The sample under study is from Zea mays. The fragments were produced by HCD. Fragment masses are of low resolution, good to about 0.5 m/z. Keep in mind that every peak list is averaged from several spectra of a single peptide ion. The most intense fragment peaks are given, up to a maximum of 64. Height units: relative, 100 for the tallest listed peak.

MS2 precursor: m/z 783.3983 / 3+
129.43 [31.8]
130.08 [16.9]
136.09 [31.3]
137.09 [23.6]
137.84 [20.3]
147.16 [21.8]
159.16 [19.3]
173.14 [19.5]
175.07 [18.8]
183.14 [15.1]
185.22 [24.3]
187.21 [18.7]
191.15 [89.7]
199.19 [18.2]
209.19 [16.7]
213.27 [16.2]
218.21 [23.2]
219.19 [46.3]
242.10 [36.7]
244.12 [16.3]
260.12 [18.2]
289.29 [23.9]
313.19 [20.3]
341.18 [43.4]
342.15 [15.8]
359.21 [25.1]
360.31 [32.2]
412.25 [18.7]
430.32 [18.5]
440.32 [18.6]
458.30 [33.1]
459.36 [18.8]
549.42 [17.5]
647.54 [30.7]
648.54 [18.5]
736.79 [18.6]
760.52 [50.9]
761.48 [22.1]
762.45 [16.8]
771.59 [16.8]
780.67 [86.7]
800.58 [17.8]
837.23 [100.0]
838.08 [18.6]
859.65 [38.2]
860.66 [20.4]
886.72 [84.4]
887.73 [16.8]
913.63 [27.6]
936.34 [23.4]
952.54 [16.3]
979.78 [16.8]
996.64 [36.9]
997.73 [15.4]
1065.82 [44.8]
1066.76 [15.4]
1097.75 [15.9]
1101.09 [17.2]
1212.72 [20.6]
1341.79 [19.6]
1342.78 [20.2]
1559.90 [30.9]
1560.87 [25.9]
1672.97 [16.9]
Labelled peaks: 147.16 [y1 +K]; 218.21 [y2 +A]; 289.29 [y3 +A]; 360.31 [y4 +A]; 459.36 [y5 +V]; 647.54 [y7 +ST]; 760.52 [y8 +L]; 859.65 [y9 +V]; 430.32 [y9²⁺]; 996.64 [y10 +H]; 1097.75 [y11 +T]; 549.42 [y11²⁺]; 1212.72 [y12 +D]; 1341.79 [y13 +E]; 1559.90 [y15 +SM]; 780.67 [y15²⁺]; 1672.97 [y16 +I]; 837.23 [y16²⁺]; 886.72 [y17²⁺ +V]; 936.34 [y18²⁺ +V]; 979.78 [y19²⁺ +S]; 1065.82 [y21²⁺ +N(+0.98)G]; 1101.09 [y22²⁺ +A]; 219.19 [b2 +FA]; 130.08 [y1-NH3]; 191.15 [a2]; 771.59 [y15-H2O²⁺ or b8-H2O]; 761.48 [y8 isotope]; 860.66 [y9 isotope]; 997.73 [y10 isotope]; 1342.78 [y13 isotope]; 1560.87 [y15 isotope]
Putative peptide: FAN(+0.98)GSVVISMEDTHVLSTVAAAK [0.99]
Modified residues: deamidation on N3 | Molecular formula: C102H166N26O35S | Monoisotopic mass: 2347.1730 Da | Share of listed intensity explained: 61% | Backbone bonds with an ion: 19 of 22 | Residues whose order the peaks leave open: N3-G4, S9-M10, S17-T18